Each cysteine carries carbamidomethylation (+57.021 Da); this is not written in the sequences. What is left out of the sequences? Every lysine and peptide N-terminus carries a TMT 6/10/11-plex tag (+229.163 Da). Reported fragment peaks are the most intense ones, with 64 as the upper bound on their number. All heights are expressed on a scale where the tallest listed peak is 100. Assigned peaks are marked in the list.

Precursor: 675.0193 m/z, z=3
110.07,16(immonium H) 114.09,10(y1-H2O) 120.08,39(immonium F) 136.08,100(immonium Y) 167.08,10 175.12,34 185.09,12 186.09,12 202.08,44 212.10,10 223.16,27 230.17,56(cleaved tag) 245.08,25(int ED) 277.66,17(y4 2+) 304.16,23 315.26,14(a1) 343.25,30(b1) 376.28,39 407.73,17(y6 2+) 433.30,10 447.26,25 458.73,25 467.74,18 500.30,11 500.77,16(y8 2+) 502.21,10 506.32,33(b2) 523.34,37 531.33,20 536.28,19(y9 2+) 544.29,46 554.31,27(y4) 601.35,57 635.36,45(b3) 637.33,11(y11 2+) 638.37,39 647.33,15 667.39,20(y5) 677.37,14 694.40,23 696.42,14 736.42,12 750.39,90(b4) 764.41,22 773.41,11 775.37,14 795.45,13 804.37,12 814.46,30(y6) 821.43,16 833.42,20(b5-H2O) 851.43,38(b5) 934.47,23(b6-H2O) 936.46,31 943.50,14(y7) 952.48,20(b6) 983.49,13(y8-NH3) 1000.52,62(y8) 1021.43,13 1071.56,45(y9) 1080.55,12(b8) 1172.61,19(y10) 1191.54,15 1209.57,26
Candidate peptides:
  LYEDTTAGEFLHERL, 0.90
Modifications: only the fixed ones
Calculated mass: 2022.0261 Da
Error: +4.9 ppm
Matched intensity: 54%
Specificity: one end was not made by the enzyme
Order taken from the database: H12-L15

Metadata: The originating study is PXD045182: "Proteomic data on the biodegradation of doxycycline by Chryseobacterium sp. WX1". Organism of origin: Chryseobacterium sp. P567. Sample details: strain: WX1; material: cells; time: 24 h; medium: doxycycline degradation medium. The protease used was trypsin. MS/MS on Orbitrap Exploris 480, fragmentation by HCD.